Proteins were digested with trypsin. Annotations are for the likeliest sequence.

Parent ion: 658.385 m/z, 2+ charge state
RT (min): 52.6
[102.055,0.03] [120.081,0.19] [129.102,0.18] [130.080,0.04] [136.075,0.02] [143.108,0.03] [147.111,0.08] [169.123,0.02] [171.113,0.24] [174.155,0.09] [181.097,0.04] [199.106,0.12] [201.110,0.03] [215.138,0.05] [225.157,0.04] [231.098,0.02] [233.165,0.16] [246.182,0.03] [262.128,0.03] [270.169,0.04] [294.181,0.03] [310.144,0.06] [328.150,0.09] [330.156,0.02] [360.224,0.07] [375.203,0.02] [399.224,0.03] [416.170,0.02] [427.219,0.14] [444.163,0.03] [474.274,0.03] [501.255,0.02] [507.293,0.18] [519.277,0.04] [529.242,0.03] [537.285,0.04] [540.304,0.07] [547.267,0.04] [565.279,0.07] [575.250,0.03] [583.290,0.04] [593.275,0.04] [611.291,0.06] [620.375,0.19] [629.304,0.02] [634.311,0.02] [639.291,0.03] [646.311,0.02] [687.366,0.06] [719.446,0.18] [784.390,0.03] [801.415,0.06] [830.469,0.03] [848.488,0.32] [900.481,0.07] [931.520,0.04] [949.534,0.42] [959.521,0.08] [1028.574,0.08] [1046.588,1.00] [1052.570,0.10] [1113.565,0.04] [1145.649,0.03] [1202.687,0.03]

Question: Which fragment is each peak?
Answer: immonium E 102.055, immonium F 120.081, y1-H2O 129.102, y1 147.111, b2 171.113, PT-H2O internal 181.097, PT internal 199.106, TE internal 231.098, y2 246.182, PTE internal 328.150, y3 360.224, IFN internal 375.203, VPTE internal 427.219, VIFN internal 474.274, y4 507.293, PTEVI internal 540.304, y5 620.375, y6 719.446, y7 848.488, y8-H2O 931.520, y8 949.534, y9-H2O 1028.574, y9 1046.588, b10-H2O 1052.570, y10 1145.649, y11 1202.687

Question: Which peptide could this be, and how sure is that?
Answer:
* LGVPTEVIFNVK (prob. 99%)

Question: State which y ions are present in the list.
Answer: y1, y2, y3, y4, y5, y6, y7, y8, y9, y10 and y11.